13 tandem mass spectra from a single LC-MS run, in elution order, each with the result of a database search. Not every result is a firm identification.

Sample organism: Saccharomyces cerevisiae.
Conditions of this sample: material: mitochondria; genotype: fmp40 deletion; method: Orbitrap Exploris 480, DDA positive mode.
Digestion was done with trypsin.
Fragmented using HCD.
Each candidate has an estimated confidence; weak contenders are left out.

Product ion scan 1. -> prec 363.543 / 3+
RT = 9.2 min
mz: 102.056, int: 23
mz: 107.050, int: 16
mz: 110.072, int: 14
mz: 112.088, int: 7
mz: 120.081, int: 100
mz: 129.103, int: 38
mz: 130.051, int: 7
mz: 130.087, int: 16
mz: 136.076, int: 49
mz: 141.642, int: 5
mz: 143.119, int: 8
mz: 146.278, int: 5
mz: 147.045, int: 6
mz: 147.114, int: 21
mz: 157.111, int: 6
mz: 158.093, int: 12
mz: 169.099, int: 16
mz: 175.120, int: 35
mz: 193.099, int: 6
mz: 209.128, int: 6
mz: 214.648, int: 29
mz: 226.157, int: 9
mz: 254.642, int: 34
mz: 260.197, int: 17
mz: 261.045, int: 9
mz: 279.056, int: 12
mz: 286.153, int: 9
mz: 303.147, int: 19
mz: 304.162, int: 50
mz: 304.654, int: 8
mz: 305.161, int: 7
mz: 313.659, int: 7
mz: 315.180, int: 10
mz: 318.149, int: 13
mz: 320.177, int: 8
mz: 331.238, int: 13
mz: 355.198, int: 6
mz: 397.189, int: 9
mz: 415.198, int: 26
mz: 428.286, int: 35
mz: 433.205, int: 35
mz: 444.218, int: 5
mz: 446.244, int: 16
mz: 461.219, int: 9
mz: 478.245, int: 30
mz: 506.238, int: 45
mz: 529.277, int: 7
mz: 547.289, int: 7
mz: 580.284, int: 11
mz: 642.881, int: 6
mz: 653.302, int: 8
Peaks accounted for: 129.103 y1-H2O, 130.087 y1-NH3, 136.076 imm. Y, 147.114 y1, 209.128 b2-NH3, 214.648 y4++, 226.157 b2, 260.197 y2, 318.149 int(PGY), 331.238 y3, 428.286 y4, 446.244 b4, 529.277 b5-H2O, 547.289 b5
Best hit: KPGYTNPALK
Chance of being right: 0.99
Modified residues: none
Protein's organism: Saccharomyces cerevisiae
Observed mass: 1087.607 Da

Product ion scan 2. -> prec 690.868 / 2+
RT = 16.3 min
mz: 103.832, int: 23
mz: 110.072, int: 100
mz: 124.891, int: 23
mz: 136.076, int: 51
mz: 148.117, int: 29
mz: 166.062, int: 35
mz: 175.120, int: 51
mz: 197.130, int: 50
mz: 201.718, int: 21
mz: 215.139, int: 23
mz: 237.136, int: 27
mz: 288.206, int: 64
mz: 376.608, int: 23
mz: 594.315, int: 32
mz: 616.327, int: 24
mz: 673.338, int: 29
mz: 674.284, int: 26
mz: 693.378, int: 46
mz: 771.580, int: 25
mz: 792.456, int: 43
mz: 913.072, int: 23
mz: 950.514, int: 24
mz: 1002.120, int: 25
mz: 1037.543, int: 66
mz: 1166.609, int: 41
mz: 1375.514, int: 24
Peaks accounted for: 197.130 b2-H2O, 215.139 b2, 594.315 y6, 693.378 y7, 792.456 y8, 950.514 y10, 1037.543 y11, 1166.609 y12
Best hit: LTESSAVVATSTSK
Chance of being right: 0.90
Modified residues: none
Protein's organism: Saccharomyces cerevisiae
Observed mass: 1379.721 Da

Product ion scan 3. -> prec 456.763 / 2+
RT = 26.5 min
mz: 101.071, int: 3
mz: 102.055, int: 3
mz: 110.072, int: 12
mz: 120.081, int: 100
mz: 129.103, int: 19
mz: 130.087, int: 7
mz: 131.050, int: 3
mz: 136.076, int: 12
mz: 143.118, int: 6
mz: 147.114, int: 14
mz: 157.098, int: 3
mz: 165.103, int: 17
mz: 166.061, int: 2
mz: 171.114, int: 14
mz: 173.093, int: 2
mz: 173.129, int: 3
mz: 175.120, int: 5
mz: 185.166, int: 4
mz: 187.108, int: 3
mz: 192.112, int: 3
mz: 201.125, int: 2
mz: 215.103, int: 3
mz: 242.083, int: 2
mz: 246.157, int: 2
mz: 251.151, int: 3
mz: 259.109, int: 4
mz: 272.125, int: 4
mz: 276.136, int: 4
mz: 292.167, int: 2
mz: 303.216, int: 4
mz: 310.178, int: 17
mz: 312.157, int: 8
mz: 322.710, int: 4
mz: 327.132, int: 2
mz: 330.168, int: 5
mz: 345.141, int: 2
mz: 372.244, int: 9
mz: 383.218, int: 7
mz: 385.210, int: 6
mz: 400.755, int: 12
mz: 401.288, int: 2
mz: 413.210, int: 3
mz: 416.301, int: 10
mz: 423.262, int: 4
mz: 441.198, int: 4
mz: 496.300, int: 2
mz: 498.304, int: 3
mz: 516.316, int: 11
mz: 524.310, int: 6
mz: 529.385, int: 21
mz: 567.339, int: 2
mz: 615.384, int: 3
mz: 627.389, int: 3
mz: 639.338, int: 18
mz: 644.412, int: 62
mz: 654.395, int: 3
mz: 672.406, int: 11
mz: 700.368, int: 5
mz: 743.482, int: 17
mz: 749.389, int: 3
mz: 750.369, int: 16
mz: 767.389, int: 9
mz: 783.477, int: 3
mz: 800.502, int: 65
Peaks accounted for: 129.103 y1-H2O, 130.087 y1-NH3, 147.114 y1, 185.166 a2, 187.108 y2-NH3, 700.368 y8
Best hit: VLGIDGGPGK
Chance of being right: 0.60
Observed mass: 911.511 Da
Probably co-isolated: FQDTLYK, charge 2, m/z 457.74; its peaks: 276.136 b2, 310.178 y2, 423.262 y3, 524.310 y4, 639.338 y5, 767.389 y6

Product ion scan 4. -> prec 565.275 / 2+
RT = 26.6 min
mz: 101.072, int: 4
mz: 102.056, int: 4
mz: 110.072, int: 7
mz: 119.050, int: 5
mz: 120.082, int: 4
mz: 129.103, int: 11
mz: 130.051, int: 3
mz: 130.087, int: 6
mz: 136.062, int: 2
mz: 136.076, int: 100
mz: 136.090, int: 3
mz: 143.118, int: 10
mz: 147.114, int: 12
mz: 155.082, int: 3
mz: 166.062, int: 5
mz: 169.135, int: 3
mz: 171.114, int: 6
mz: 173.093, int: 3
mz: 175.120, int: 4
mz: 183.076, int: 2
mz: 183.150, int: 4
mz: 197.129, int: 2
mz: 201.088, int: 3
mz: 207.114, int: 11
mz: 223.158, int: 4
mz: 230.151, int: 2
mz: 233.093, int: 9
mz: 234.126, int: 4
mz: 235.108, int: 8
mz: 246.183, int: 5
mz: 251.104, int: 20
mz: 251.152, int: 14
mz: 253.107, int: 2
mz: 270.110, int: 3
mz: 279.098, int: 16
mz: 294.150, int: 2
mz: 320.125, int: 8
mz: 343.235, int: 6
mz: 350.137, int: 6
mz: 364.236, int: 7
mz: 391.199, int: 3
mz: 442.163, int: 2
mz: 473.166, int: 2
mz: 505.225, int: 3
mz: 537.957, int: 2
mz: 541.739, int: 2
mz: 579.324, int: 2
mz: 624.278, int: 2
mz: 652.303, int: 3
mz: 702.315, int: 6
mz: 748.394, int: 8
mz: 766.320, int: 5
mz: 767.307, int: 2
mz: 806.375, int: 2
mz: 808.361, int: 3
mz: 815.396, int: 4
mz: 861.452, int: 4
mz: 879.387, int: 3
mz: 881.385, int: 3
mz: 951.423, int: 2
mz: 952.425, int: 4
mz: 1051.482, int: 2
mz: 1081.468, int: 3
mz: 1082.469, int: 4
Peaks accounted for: 102.056 imm. E, 110.072 imm. H, 129.103 y1-H2O, 130.087 y1-NH3, 147.114 y1, 223.158 a2, 230.151 y2-CH4SO, 251.152 b2, 294.150 y2, 364.236 b3, 702.315 y6-CH4SO, 766.320 y6, 815.396 y7-CH4SO
Best hit: IHLPMEDM[Oxidation]K
Chance of being right: 0.85
Modified residues: oxidation on M8
Protein's organism: Saccharomyces cerevisiae
Observed mass: 1128.535 Da

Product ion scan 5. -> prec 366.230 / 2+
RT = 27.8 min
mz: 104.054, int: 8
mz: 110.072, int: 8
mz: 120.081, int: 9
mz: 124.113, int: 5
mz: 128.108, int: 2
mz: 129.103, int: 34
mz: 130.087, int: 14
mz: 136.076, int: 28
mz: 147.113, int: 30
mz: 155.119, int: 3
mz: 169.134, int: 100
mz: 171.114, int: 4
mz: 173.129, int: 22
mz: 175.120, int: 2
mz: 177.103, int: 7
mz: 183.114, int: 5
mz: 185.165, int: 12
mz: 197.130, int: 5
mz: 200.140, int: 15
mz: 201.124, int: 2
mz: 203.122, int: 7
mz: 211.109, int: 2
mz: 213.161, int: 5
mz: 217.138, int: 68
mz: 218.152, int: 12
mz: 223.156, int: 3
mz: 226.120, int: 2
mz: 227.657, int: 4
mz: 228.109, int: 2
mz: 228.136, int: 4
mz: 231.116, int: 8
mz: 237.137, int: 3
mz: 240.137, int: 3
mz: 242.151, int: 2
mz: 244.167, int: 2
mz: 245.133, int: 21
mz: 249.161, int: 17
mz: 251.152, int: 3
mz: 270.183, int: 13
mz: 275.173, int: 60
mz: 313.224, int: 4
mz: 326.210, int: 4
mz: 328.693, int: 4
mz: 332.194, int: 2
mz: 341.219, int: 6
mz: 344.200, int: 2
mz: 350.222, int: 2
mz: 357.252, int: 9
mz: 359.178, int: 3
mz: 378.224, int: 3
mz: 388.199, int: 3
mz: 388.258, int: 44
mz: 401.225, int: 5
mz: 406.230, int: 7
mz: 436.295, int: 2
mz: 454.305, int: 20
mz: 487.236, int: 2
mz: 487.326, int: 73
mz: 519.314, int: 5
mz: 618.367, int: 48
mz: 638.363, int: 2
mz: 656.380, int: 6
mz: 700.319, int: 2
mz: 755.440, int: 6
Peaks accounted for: 104.054 imm. M, 129.103 y1-H2O, 130.087 y1-NH3, 147.113 y1, 171.114 int(IG), 185.165 int(VI-CO), 200.140 y2-H2O, 201.124 y2-NH3, 203.122 int(MV-CO), 213.161 int(VI), 217.138 a2, 218.152 y2, 231.116 int(MV), 242.151 int(IGA), 244.167 y5++, 245.133 b2, 270.183 int(VIG), 275.173 y3, 341.219 int(VIGA), 344.200 b3, 388.258 y4, 401.225 int(MVIG), 487.326 y5, 618.367 y6
Best hit: LMVIGAK
Chance of being right: 0.99
Modified residues: none
Protein's organism: Saccharomyces cerevisiae
Observed mass: 730.445 Da

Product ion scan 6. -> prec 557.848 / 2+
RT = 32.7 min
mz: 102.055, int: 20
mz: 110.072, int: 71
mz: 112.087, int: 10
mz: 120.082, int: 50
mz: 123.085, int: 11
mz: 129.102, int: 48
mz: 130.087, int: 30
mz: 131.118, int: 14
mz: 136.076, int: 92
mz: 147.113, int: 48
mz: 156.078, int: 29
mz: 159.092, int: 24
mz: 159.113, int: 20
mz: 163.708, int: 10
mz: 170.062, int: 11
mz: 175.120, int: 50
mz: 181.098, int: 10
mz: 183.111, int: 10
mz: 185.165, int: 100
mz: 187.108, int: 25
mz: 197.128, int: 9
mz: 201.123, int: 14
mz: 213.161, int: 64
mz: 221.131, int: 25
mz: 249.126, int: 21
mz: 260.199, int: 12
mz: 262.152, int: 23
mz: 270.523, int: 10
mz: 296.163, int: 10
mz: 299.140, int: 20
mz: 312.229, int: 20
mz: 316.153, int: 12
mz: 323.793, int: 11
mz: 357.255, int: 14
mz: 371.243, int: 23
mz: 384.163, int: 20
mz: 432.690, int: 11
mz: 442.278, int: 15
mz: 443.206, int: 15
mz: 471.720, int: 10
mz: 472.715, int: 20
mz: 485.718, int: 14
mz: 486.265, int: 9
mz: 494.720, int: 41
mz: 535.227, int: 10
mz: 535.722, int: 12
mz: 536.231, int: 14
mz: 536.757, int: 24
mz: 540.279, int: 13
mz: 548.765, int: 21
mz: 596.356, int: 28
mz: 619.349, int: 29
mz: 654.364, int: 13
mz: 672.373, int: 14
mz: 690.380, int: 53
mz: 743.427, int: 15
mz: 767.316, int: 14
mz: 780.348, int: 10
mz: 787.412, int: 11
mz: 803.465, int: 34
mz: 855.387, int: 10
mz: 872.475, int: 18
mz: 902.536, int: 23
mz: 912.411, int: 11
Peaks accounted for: 129.102 y1-H2O, 130.087 y1-NH3, 147.113 y1, 185.165 a2, 187.108 y2-NH3, 213.161 b2, 312.229 b3, 619.349 y7, 672.373 y8-H2O, 690.380 y8, 803.465 y9, 902.536 y10
Best hit: VIVIAGTTGVGK
Chance of being right: 0.90
Modified residues: none
Protein's organism: Saccharomyces cerevisiae
Observed mass: 1113.681 Da

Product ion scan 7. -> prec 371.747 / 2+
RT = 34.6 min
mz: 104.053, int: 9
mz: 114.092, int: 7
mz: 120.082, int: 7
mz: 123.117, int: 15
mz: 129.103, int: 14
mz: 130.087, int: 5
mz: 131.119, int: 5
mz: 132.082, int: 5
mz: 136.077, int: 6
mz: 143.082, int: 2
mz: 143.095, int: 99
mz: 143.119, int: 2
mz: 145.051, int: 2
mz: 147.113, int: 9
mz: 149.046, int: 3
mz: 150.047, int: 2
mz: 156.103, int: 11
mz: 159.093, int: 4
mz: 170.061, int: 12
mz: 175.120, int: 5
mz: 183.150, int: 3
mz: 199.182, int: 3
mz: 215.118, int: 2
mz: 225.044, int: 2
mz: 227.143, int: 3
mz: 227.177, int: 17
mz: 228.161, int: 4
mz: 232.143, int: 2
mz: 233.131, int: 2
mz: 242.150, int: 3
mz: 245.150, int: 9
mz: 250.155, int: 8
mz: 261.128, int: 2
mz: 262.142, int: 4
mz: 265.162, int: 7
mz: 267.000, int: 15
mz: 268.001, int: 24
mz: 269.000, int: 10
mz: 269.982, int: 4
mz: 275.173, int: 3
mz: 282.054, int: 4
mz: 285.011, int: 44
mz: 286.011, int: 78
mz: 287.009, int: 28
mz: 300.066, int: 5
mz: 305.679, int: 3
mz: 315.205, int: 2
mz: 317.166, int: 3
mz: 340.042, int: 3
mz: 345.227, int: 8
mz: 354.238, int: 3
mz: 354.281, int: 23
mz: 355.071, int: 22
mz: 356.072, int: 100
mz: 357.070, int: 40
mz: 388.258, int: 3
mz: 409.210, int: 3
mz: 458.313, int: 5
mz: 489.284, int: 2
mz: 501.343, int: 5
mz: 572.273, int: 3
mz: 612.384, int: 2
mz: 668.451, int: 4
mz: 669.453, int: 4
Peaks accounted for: 129.103 y1-H2O, 130.087 y1-NH3, 147.113 y1, 242.150 b2, 275.173 y3, 315.205 y6++, 388.258 y4, 501.343 y5
Best hit: LQLLGAK
Chance of being right: 0.90
Modified residues: none
Protein's organism: Saccharomyces cerevisiae
Observed mass: 741.479 Da

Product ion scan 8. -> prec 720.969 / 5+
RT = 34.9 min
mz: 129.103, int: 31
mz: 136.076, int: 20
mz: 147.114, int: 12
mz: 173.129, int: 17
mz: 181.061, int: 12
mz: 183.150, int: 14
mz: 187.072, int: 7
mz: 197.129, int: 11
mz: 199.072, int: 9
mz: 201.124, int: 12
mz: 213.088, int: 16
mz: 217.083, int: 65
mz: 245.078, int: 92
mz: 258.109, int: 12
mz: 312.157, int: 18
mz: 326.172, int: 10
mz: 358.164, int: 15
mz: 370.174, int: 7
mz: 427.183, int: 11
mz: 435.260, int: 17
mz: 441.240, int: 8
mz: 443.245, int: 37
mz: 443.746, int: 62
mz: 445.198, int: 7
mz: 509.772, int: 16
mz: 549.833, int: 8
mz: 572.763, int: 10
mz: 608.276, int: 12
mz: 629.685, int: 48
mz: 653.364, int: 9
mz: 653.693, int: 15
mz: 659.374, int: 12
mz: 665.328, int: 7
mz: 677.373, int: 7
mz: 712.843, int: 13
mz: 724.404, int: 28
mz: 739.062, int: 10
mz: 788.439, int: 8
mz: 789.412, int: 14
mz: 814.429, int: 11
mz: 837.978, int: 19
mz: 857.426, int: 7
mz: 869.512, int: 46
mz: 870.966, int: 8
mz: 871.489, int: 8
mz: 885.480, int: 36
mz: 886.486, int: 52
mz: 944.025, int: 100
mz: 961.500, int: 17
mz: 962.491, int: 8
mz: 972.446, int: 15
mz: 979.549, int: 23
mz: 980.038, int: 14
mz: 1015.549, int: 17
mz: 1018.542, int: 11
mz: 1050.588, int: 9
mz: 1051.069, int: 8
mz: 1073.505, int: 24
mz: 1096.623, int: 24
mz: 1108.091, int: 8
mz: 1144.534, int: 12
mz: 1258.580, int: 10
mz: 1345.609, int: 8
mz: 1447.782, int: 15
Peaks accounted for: 129.103 y1-H2O, 147.114 y1, 173.129 int(LS-CO), 187.072 int(DA), 201.124 int(LS), 213.088 int(PD), 217.083 a2, 245.078 b2, 258.109 int(DAA), 312.157 int(PDV), 358.164 b3, 427.183 b4-H2O, 435.260 y9++, 445.198 b4, 549.833 y11++, 629.685 y18+++, 653.364 y19+++, 653.693 y19+++ iso1, 659.374 y7, 724.404 y14++, 739.062 y22+++, 788.439 y15++, 837.978 y16++, 869.512 y9, 886.486 y17-H2O++, 944.025 y18++, 979.549 y19++, 1050.588 y21++, 1108.091 y22++, 1447.782 y14
Best hit: DELSLDDQDKNIDAAAPDVKPHDTKPIGEAAAIK
Chance of being right: 0.90
Modified residues: none
Protein's organism: Saccharomyces cerevisiae
Observed mass: 3599.809 Da

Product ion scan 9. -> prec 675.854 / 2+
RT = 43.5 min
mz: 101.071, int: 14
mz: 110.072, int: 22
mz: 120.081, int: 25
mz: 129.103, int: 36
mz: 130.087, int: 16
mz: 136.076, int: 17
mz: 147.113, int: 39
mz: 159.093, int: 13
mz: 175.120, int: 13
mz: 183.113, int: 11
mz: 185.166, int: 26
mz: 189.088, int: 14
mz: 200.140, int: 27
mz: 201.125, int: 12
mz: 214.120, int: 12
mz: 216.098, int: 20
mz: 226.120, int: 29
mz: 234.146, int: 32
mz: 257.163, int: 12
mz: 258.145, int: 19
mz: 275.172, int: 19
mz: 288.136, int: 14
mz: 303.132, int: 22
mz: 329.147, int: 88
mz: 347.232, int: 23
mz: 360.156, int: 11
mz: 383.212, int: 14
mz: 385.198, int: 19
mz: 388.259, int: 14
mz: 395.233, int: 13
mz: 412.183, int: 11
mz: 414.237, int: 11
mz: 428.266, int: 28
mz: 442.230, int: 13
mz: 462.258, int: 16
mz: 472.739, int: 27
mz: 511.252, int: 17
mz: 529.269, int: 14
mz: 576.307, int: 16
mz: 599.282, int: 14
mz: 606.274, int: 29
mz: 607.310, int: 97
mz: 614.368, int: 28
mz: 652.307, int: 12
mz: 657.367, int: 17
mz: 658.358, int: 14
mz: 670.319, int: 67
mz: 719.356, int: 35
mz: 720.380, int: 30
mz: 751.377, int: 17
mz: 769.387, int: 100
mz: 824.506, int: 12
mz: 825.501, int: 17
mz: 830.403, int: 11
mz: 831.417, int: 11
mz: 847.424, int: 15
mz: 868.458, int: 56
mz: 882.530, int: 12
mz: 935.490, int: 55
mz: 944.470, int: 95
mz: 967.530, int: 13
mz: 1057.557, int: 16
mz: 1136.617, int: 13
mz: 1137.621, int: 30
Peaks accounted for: 101.071 imm. Q, 120.081 imm. F, 129.103 y1-H2O, 130.087 y1-NH3, 147.113 y1, 189.088 b2, 303.132 b3, 395.233 y3, 607.310 y5, 935.490 y8
Best hit: TSNISQIPDFTK
Chance of being right: 0.99
Modified residues: none
Protein's organism: Saccharomyces cerevisiae
Observed mass: 1349.693 Da
Probably co-isolated: THTSTAAVVVLPQIGDESAK, charge 3, m/z 675.37; its peaks: 599.282 b6, 606.274 y6, 670.319 b7, 719.356 y7, 769.387 b8, 847.424 y8, 868.458 b9, 944.470 y9, 967.530 b10, 1057.557 y10

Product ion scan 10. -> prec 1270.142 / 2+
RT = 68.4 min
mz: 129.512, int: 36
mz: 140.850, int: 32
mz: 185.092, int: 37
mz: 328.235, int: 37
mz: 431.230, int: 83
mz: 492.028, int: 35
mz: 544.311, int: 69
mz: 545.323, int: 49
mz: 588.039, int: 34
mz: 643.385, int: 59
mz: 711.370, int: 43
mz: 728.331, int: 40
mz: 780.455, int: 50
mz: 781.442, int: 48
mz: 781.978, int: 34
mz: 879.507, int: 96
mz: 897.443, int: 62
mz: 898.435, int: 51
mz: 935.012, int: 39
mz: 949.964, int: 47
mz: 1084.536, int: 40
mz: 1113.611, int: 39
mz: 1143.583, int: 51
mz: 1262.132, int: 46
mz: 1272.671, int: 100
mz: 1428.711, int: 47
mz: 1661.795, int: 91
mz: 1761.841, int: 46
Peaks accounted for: 185.092 b2, 431.230 b4, 544.311 b5, 643.385 b6, 711.370 y7, 780.455 b7, 879.507 b8, 897.443 y9, 1113.611 b10, 1428.711 b13
Best hit: SPVFIVHVFSGEETLGEGYGSSLK
Chance of being right: 0.90
Modified residues: none
Protein's organism: Saccharomyces cerevisiae
Observed mass: 2538.269 Da

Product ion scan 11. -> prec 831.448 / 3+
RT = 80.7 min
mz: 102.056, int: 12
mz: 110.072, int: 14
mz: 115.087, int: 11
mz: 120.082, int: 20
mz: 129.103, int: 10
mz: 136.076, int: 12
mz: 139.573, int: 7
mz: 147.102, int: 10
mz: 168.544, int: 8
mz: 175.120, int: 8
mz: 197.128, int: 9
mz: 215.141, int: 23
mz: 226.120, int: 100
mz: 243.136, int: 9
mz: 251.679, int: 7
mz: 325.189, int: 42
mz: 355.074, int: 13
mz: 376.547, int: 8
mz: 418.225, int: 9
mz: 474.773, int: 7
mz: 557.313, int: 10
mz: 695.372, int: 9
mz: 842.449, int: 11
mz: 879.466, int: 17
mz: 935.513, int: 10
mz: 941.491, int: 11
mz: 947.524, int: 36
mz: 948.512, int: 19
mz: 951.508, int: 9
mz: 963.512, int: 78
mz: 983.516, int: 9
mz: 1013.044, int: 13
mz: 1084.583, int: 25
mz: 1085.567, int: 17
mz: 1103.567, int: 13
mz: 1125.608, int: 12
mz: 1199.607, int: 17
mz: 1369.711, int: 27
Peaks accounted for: 102.056 a1, 110.072 imm. H, 120.082 imm. F, 136.076 imm. Y, 175.120 y1, 197.128 int(VP), 215.141 a2, 226.120 int(PQ), 243.136 b2, 325.189 int(PQV), 418.225 y3, 557.313 int(PAFQL), 879.466 y15++, 947.524 y8, 963.512 y17++, 1013.044 y18++, 1084.583 y9, 1125.608 y20++, 1199.607 y10, 1369.711 y12
Best hit: EIPQVPAFQLGIDHPGVYIWGR
Chance of being right: 0.90
Modified residues: none
Protein's organism: Saccharomyces cerevisiae
Observed mass: 2491.322 Da

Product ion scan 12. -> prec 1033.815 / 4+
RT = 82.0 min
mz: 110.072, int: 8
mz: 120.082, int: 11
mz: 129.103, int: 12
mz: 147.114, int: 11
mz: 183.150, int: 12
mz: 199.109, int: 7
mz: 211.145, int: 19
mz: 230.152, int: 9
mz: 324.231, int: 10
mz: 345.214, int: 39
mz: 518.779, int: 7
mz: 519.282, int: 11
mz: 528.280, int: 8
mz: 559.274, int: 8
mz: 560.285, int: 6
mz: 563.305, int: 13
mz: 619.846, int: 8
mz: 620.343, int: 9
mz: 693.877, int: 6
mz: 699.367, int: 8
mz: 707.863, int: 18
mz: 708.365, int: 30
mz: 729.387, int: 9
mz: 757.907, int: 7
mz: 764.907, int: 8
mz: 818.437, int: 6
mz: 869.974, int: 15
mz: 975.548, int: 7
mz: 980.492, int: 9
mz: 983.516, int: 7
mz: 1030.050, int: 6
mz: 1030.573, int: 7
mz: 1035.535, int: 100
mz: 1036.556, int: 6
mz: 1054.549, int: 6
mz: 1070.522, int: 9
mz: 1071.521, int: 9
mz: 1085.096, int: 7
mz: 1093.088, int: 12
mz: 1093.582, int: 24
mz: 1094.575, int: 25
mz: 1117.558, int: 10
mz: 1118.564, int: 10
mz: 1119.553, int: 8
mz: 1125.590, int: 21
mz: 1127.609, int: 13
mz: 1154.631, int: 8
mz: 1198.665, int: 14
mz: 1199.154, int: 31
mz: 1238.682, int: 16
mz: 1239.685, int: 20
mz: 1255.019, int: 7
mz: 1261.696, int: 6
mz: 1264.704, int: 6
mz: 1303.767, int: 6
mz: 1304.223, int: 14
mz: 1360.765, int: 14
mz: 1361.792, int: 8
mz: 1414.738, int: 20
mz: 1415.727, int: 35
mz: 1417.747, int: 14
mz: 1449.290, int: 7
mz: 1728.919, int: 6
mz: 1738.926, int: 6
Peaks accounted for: 110.072 imm. H, 120.082 imm. F, 129.103 y1-H2O, 147.114 y1, 230.152 y2-H2O, 324.231 int(IPI), 345.214 y3, 518.779 b10-H2O++, 559.274 y10++, 563.305 b11++, 619.846 b12++, 620.343 b12++ iso1, 707.863 y13++, 708.365 y13++ iso1, 980.492 y9, 983.516 b9, 1030.050 y19-H2O++, 1030.573 y19-NH3++, 1036.556 b10-H2O, 1054.549 b10, 1093.088 b21++, 1093.582 b21++ iso1, 1094.575 y20-NH3++, 1117.558 y10, 1118.564 y10 iso1, 1125.590 b11, 1238.682 b12, 1239.685 b12 iso1, 1414.738 y13
Best hit: ERLPGISETAAIFAGVDVTKEPIPIIPTVHYNMGGIPTK
Chance of being right: 0.90
Modified residues: none
Protein's organism: Saccharomyces cerevisiae
Observed mass: 4131.231 Da

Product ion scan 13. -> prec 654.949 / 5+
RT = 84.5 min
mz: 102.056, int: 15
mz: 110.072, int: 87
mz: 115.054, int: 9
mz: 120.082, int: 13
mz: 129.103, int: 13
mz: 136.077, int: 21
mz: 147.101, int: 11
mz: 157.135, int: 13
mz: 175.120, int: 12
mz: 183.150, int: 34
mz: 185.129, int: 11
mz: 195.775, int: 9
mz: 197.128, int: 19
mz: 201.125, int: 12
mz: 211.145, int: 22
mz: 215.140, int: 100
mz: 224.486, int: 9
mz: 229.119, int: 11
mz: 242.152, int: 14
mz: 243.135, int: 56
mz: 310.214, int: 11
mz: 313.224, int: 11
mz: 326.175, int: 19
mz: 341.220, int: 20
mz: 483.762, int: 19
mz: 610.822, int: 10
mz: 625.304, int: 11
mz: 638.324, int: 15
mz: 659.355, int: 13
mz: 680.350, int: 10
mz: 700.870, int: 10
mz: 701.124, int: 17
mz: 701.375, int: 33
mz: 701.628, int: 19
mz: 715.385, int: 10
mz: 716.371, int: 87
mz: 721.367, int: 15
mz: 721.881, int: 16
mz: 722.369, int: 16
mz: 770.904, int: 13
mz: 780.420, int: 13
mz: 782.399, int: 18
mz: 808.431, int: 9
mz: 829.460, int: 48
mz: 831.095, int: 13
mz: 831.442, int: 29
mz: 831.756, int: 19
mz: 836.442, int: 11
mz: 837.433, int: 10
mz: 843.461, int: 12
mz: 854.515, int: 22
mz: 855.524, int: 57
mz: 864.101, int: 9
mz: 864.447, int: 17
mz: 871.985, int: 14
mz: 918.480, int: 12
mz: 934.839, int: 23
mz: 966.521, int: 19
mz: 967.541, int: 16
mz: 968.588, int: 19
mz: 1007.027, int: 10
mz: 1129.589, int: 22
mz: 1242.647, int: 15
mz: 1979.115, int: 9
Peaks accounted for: 102.056 imm. E, 110.072 imm. H, 120.082 imm. F, 136.077 imm. Y, 175.120 y1, 183.150 int(PL-CO), 201.125 int(TV), 211.145 int(PL), 215.140 a2, 229.119 int(ID), 242.152 int(LGA), 243.135 b2, 310.214 int(PLV), 326.175 int(IDP), 483.762 y9++, 659.355 y6, 716.371 y7, 721.881 y13++, 829.460 y8, 831.095 y22+++, 864.101 y23+++, 966.521 y9, 1129.589 y10, 1242.647 y11
Best hit: LEIDPLVFHDVNHGELTVIYHLGAELGNR
Chance of being right: 0.90
Modified residues: none
Protein's organism: Saccharomyces cerevisiae
Observed mass: 3269.709 Da